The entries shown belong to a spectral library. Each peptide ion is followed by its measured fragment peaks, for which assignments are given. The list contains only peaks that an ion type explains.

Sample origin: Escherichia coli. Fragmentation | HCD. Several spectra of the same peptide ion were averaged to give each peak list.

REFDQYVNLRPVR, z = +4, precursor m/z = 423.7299
427.267 100 y7^2; 508.798 88 y8^2; 120.079 67 imm F; 564.314 66 y9-NH3^2; 136.074 65 imm Y;
548.240 61 b4; 377.734 56 y6^2; 175.117 55 y1; 286.148 41 b2; 433.216 25 b3;
676.301 25 b5; 371.234 24 y3; 572.828 18 y9^2; 274.184 16 y2; 737.437 13 y6-NH3;
112.086 13 imm R-NH3; 405.221 10 a3; 158.091 10 y1-NH3; 648.306 9 a5; 258.153 9 a2;
197.128 8 internal-PV; 415.203 8 b3-H2O
Confidence: 0.99

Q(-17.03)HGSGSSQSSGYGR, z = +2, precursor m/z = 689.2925
249.099 100 b2; 1129.480 74 y12; 680.293 62 precursor-H2O^2; 626.289 50 y6; 985.429 40 y10;
221.103 37 a2; 306.120 36 b3; 841.378 36 y8; 1072.462 32 y11; 928.410 31 y9;
232.141 30 y2; 754.347 25 y7; 519.196 22 b6-H2O
Confidence: 0.99